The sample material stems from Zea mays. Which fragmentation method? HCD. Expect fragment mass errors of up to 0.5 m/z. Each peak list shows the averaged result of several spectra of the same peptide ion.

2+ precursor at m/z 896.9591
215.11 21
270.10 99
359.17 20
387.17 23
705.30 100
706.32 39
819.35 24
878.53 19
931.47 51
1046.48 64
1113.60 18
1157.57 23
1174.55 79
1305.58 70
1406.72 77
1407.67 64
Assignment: TSVVTMQDILGLDSSAR
Confidence: fairly high
Fragment ions:
b3-H2O 270.10
a4 359.17
b4 387.17
y7 705.30
y7 13C 706.32
y9 931.47
y10 1046.48
y11-NH3 1157.57
y11 1174.55
y12 1305.58
y13 1406.72
y13 13C 1407.67